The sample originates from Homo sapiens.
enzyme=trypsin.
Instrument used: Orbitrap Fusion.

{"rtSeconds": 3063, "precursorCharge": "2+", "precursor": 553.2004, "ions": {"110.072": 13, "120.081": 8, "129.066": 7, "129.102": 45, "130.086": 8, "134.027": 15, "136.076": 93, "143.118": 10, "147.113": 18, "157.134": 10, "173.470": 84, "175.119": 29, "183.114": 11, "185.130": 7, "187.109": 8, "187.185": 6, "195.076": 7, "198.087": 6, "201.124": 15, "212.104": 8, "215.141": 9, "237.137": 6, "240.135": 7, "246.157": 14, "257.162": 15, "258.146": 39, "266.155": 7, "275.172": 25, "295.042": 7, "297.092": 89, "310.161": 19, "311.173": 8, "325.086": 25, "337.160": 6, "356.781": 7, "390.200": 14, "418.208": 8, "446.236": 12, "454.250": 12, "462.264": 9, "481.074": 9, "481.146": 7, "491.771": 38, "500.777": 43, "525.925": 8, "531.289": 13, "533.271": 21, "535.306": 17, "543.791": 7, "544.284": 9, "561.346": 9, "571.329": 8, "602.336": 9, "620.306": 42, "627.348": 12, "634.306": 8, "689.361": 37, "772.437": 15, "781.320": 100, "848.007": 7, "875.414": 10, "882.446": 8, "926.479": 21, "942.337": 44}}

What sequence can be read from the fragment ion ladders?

The precursor, m/z 553.2004 with charge state 2+, has neutral mass 1104.386 Da.

y ions read from the C-terminal end; the starting point is water plus a proton (19.018):
y1 175.119: +156.101 = R
y2 246.157: +71.038 = A
y4 446.236: +200.079 = perhaps A + E (order unknown)
y5 533.271: +87.035 = S
y6 620.306: +87.035 = S
y7 781.320: +161.014 = C(+58.01)
y8 942.337: +161.017 = C(+58.01)
Delta mass, final y ion to intact peptide (MH+): 163.06 = Y

Combined: YC[Carboxymethyl]C[Carboxymethyl]SS{200.079}AR. These steps give only the mass of each gap.

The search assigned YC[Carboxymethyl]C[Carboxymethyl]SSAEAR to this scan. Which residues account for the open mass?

AE weighs 200.080, for the gap of 200.079.
Whole peptide: calculated 1104.385 Da, measured 1104.386.

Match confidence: near certain, 99%
Fragment ions: y1+ +R at 175.12; y2+ +A at 246.16; y4+ +AE at 446.24; y5+ +S at 533.27; y6+ +S at 620.31; y7+ +C[Carboxymethyl] at 781.32; y8+ +C[Carboxymethyl] at 942.34; b2+ +YC[Carboxymethyl] at 325.09; a2+ at 297.09; immonium Y at 136.08